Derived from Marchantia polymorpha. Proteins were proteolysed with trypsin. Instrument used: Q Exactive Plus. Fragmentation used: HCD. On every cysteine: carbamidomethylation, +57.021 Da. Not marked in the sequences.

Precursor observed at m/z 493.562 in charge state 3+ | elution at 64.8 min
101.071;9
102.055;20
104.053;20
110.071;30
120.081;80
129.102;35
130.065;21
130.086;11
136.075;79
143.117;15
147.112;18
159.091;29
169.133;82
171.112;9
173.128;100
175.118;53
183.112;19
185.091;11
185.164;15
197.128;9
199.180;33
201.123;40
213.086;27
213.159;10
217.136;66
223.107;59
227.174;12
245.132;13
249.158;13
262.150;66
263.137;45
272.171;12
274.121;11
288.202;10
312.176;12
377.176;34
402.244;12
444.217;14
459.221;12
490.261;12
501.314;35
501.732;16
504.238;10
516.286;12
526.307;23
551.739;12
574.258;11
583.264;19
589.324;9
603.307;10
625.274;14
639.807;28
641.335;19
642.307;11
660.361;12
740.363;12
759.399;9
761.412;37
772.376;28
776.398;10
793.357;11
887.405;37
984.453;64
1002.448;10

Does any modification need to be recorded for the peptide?
Negative.

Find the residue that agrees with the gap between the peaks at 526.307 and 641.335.
The gap is 115.028, which matches aspartate (D), residue mass 115.027.

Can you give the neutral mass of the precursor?
That works out to 1477.664 Da: (m/z − 1.00728) × 3.

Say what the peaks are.
y1 +R: 175.118
y2 +H: 312.176
y4 +TL: 526.307
y5 +D: 641.335
y6 +M: 772.376
y7 +D: 887.405
y8 +P: 984.453
y9^2 +Y: 574.258
b2 +IM: 245.132
a2: 217.136
immonium M: 104.053
immonium H: 110.071
immonium Y: 136.075

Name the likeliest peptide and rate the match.
IMSYPDMDTLHR (near certain)

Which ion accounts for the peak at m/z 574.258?
The m/z 574.258 peak is y9^2, meaning the last 9 residues (YPDMDTLHR), charge 2+.

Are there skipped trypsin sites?
Missed cleavages: none.